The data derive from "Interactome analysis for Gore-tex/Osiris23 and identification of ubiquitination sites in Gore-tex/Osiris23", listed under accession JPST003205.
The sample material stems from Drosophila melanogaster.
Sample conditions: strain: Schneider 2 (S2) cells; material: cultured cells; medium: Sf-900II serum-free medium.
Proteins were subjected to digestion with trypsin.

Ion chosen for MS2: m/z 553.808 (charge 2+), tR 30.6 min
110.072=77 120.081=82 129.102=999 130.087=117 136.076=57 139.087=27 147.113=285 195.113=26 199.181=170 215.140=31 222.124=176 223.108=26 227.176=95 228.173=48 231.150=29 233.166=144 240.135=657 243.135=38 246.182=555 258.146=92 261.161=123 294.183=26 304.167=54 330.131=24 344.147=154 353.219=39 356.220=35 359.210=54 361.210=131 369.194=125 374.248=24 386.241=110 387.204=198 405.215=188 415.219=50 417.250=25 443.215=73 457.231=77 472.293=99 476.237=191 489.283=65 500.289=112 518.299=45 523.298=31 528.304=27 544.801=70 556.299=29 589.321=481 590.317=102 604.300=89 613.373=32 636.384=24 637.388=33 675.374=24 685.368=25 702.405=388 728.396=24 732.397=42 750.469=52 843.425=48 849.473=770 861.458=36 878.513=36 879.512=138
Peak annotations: 147.113: y1 +K, 246.182: y2 +V, 361.210: y3 +D, 476.237: y4 +D, 589.321: y5 +L, 702.405: y6 +I, 849.473: y7 +F, 489.283: y8++ +K, 258.146: b2 +EK, 405.215: b3 +F, 518.299: b4 +I, 129.102: y1-H2O, 130.087: y1-NH3, 228.173: y2-H2O, 240.135: b2-H2O, 387.204: b3-H2O, 500.289: b4-H2O, 613.373: b5-H2O, 728.396: b6-H2O, 843.425: b7-H2O, 544.801: parent-H2O++, 199.181: internal IL-CO, 227.176: internal IL, 233.166: internal FI-CO, 261.161: internal FI, 330.131: internal DDV, 344.147: internal LDD, 443.215: internal LDDV, 457.231: internal ILDD, 120.081: imm. F
Potential peptides:
#1 EKFILDDVK (99%)
Intensity explained: 78%
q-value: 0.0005
Neutral mass: 1105.601 Da